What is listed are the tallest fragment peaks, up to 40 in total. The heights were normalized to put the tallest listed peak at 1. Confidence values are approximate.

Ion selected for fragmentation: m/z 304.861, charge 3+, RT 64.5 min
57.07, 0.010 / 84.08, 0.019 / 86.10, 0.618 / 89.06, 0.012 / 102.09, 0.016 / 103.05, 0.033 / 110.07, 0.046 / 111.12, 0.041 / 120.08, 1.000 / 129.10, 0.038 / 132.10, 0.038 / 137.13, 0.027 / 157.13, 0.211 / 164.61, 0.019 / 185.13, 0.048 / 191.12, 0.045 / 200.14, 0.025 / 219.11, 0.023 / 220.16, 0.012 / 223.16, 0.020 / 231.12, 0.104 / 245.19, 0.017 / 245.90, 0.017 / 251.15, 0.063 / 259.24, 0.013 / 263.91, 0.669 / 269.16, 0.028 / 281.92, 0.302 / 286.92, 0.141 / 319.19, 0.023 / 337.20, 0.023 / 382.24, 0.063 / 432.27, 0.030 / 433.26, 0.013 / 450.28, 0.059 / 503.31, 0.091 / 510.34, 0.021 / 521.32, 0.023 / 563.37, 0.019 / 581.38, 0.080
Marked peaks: y(1) at 132.10, y(2) at 245.19, y(3) at 382.24, y(4) at 510.34, y(5) at 581.38, b(2) at 219.11, a(2) at 191.12, int(AL-CO) at 157.13, int(AL) at 185.13, int(AK) at 200.14, int(HL-CO) at 223.16, int(HL) at 251.15, int(AKH) at 337.20, int(LAKH) at 450.28, imm. K-NH3 at 84.08, imm. L/I at 86.10, imm. H at 110.07, imm. F at 120.08
Peptide call: FALAKHLI [0.99]
Modifications: none
Molecular formula: C45H73N11O9
Calculated monoisotopic mass: 911.5593 Da
Intensity explained: 59%
Bond coverage: 6 of 7
Species: Homo sapiens
Precursor neutral mass: 911.561 Da
Order taken from the database: F1-A2

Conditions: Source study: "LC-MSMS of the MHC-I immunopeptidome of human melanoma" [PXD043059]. The sample was sourced from Homo sapiens. Sample details: extract: MHC class I immunoprecipitated peptides. The peptides were not produced by a protease digestion step. Mass spectrometer: orbitrap.